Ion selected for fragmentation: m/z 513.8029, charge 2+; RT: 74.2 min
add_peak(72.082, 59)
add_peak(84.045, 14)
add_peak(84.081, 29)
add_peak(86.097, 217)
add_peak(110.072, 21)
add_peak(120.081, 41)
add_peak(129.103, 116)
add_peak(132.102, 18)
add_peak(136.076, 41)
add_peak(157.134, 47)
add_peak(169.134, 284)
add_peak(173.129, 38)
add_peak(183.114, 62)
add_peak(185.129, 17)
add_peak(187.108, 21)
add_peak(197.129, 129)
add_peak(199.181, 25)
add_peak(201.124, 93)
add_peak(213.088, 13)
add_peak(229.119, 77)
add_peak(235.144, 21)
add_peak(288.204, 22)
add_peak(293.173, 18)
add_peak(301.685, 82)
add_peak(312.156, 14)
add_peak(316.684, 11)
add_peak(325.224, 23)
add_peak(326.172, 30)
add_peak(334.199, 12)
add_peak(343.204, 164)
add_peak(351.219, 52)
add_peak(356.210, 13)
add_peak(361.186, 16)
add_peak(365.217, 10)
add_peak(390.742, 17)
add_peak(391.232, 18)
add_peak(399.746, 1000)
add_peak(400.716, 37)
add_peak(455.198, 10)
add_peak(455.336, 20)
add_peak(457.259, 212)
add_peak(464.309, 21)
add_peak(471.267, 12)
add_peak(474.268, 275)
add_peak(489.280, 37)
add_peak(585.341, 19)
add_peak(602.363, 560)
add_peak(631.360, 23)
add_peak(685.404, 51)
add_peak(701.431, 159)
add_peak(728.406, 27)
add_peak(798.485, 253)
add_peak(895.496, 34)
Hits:
1) LDPVKGERL (prob. 99%)
Monoisotopic mass: 1025.5869 Da
Error: +4.2 ppm
Share of listed intensity explained: 81%
Backbone bonds with an ion: 7 of 8
Source protein: Plectin (PLEC, Q15149)
Residues: 3871-3879
Order not shown by the fragments: G6-E7
Fragment annotation: 132.102 = y1, 288.204 = y2, 474.268 = y4, 602.363 = y5, 301.685 = y5²⁺, 701.431 = y6, 351.219 = y6²⁺, 798.485 = y7, 399.746 = y7²⁺, 457.259 = y8²⁺, 229.119 = b2, 326.172 = b3, 895.496 = b8, 585.341 = y5-NH3, 293.173 = y5-NH3²⁺, 390.742 = y7-H2O²⁺, 391.232 = y7-NH3²⁺, 201.124 = a2, 169.134 = internal PV-CO, 197.129 = internal PV, 213.088 = internal DP, 312.156 = internal DPV, 325.224 = internal PVK, 471.267 = internal KGER, 72.082 = imm. V, 84.045 = imm. E-H2O, 84.081 = imm. K-NH3, 86.097 = imm. L/I

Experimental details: The specimen is from Homo sapiens. Recorded for this sample: extract: MHC class I immunoprecipitated peptides. The peptides were measured without protease digestion. MS instrument: orbitrap.